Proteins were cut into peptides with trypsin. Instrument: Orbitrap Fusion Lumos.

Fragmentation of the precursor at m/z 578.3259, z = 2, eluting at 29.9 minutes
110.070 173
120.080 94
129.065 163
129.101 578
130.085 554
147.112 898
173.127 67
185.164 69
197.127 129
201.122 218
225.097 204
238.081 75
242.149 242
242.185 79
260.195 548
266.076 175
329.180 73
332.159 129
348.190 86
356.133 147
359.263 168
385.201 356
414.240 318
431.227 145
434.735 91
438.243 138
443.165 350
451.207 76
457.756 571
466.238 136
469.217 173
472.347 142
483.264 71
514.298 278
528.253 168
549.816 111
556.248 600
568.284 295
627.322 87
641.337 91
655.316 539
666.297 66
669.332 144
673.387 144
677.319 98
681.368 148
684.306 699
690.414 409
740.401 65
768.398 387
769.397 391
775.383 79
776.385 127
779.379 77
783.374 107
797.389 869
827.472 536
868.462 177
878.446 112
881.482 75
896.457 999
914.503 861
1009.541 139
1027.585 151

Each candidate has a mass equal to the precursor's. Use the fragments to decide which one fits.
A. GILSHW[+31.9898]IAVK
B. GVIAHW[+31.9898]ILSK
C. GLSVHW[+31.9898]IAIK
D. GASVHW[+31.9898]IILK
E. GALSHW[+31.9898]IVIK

Option E.

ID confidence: high, 90%
Fragment assignments: 110.070 [imm. H] | 129.065 [b2] | 129.101 [y1-H2O] | 130.085 [y1-NH3] | 147.112 [y1] | 173.127 [int. LS-CO] | 201.122 [int. LS] | 225.097 [int. SH] | 242.149 [b3] | 242.185 [y2-H2O] | 260.195 [y2] | 329.180 [b4] | 332.159 [int. W[+31.9898]I] | 356.133 [int. HW[+31.9898]] | 359.263 [y3] | 414.240 [y6++] | 431.227 [int. W[+31.9898]IV] | 438.243 [a5] | 443.165 [int. SHW[+31.9898]] | 457.756 [y7++] | 466.238 [b5] | 469.217 [int. HW[+31.9898]I] | 472.347 [y4] | 514.298 [y8++] | 549.816 [y9++] | 556.248 [int. LSHW[+31.9898]] | 568.284 [int. HW[+31.9898]IV] | 666.297 [b6-H2O] | 673.387 [y5-NH3] | 684.306 [b6] | 690.414 [y5] | 769.397 [a7] | 779.379 [b7-H2O] | 797.389 [b7] | 827.472 [y6] | 868.462 [a8] | 878.446 [b8-H2O] | 896.457 [b8] | 914.503 [y7] | 1009.541 [b9] | 1027.585 [y8]